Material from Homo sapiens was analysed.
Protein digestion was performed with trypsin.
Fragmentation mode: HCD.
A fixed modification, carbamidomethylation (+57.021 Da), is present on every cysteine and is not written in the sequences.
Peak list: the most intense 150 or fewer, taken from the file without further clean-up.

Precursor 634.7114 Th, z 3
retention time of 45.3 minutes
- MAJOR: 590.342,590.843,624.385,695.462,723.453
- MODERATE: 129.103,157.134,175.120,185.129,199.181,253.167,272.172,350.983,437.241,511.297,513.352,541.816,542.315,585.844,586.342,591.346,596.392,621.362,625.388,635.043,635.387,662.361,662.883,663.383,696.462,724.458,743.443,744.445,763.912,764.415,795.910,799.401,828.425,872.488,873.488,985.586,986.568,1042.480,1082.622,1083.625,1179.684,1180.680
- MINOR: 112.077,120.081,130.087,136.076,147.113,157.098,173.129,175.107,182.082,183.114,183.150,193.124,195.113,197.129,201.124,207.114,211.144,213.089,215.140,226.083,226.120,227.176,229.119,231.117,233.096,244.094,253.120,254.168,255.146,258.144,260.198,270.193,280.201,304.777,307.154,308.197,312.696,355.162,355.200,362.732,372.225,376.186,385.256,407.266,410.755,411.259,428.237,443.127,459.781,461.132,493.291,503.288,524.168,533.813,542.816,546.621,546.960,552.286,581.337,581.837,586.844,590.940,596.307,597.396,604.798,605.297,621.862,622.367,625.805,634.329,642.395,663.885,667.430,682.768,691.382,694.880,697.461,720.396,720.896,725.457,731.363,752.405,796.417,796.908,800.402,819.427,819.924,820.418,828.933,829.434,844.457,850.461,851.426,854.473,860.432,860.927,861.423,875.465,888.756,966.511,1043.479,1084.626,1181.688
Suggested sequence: LRPGSLVPPLETEKLPR
How sure: 99%
Chemical formula: C86H148N24O24 | Mass error: +1.3 ppm | Share of listed intensity explained: 59% | Bond coverage: 13 of 16 | Taxon: Homo sapiens | Observed mass: 1901.112 Da | Order taken from the database: L1-R2, P3-S5
Explained peaks:
175.120 → y1
272.172 → y2
385.256 → y3
513.352 → y4
642.395 → y5
743.443 → y6
372.225 → y6^2
872.488 → y7
493.291 → y8^2
1082.622 → y9
541.816 → y9^2
1179.684 → y10
590.342 → y10^2
270.193 → b2
511.297 → b5
624.385 → b6
312.696 → b6^2
723.453 → b7
410.755 → b8^2
255.146 → y2-NH3
854.473 → y7-H2O
428.237 → y7-NH3^2
581.337 → y10-H2O^2
253.167 → b2-NH3
596.392 → a6
695.462 → a7
173.129 → internal-SL-CO
183.114 → internal-SL-H2O
183.150 → internal-PL-CO
195.113 → internal-PP
197.129 → internal-VP
201.124 → internal-SL
211.144 → internal-PL
258.144 → internal-EK
308.197 → internal-PPL
355.200 → internal-PGSL
407.266 → internal-LVPP
437.241 → internal-PPLE
254.168 → b2-NH3 13C
411.259 → b8^2 13C
542.315 → y9^2 13C
542.816 → y9^2 13C2
581.837 → y10-H2O^2 13C
590.843 → y10^2 13C
591.346 → y10^2 13C2
597.396 → a6 13C
625.388 → b6 13C
696.462 → a7 13C
697.461 → a7 13C2
724.458 → b7 13C
725.457 → b7 13C2
744.445 → y6 13C
873.488 → y7 13C
1083.625 → y9 13C
1084.626 → y9 13C2
1180.680 → y10 13C
1181.688 → y10 13C2